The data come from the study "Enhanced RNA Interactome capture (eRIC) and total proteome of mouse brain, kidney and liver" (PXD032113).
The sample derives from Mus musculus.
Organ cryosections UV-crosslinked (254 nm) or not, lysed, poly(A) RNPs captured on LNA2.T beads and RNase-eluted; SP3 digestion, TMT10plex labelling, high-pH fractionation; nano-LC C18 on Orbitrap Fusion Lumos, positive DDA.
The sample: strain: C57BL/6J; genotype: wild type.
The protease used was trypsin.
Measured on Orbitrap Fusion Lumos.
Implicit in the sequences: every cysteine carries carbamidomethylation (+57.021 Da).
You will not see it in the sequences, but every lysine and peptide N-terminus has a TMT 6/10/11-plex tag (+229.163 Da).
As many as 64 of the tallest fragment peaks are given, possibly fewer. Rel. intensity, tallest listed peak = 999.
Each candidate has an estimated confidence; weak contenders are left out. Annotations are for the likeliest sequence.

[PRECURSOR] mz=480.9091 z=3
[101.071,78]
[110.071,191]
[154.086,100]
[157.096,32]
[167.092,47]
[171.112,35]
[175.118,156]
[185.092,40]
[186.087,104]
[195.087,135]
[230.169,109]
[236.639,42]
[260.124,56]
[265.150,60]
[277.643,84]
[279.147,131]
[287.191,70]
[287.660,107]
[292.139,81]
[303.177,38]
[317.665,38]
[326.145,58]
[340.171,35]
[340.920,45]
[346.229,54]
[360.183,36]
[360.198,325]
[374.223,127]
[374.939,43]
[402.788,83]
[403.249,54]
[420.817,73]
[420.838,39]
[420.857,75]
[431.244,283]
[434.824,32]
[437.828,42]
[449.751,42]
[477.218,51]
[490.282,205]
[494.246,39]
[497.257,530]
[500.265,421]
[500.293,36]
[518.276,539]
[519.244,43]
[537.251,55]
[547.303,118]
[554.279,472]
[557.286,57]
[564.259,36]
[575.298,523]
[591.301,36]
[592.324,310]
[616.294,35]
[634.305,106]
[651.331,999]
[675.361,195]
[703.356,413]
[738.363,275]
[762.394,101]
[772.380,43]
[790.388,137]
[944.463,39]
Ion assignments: {"175.118": "y1", "303.177": "y2", "360.198": "y3", "497.257": "y4", "554.279": "y5", "277.643": "y5++", "651.331": "y6", "738.363": "y7", "287.191": "b1", "374.223": "b2", "431.244": "b3", "518.276": "b4", "575.298": "b5", "703.356": "b6", "790.388": "b7", "944.463": "b9", "537.251": "y5-NH3", "634.305": "y6-NH3", "500.265": "b4-H2O", "557.286": "b5-H2O", "772.380": "b7-H2O", "346.229": "a2", "403.249": "a3", "490.282": "a4", "547.303": "a5", "675.361": "a6", "762.394": "a7", "157.096": "int. SP-CO", "167.092": "int. GH-CO", "185.092": "int. SP", "186.087": "int. GQ", "195.087": "int. GH", "292.139": "int. PGH", "477.218": "int. PGHGQ", "101.071": "immonium Q", "110.071": "immonium H", "230.169": "intact tag"}
Suggested sequence: GSGSGQSPGHGQR
How sure: very strong, 99%
Next best: -
Theoretical neutral mass: 1439.7068 Da
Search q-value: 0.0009
Protein: Hornerin (HRNR, Q86YZ3)
Taxon: Homo sapiens
Peptide ends: one end was not made by the enzyme
Order not fixed by the main ion series: none